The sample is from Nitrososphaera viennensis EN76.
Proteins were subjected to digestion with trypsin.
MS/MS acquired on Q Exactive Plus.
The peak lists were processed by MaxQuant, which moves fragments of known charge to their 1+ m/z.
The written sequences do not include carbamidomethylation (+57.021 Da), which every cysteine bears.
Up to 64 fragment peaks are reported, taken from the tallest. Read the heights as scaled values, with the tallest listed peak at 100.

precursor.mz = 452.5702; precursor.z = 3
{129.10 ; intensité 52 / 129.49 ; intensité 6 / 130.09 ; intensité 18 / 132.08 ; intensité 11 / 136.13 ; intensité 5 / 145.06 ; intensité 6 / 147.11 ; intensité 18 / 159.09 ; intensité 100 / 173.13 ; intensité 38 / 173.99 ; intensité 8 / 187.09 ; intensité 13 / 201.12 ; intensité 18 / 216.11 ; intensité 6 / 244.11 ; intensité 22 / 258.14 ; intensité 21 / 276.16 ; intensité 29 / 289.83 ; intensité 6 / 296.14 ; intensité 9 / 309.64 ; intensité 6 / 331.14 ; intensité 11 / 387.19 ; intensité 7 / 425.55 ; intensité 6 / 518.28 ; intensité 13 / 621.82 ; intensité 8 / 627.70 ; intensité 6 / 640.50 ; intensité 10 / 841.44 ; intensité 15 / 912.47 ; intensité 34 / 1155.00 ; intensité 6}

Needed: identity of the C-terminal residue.
The residue is lysine (K).

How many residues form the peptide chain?
12 residues long.

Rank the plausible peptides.
ISGWASHVIEEK
Estimated confidence: very strong
Also possible: none

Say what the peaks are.
129.10 -> y_1-H2O, 130.09 -> y_1-NH3, 145.06 -> SG internal, 147.11 -> y_1, 159.09 -> immonium W, 173.13 -> a_2, 201.12 -> b_2, 216.11 -> GW-CO internal, 244.11 -> GW internal, 258.14 -> b_3, 276.16 -> y_2, 296.14 -> ASH internal, 331.14 -> SGW internal, 387.19 -> y_3-H2O, 518.28 -> y_4, 621.82 -> y_11^2, 841.44 -> y_7, 912.47 -> y_8

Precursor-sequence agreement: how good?
The calculated m/z is 452.5700, so the error is +0.5 ppm.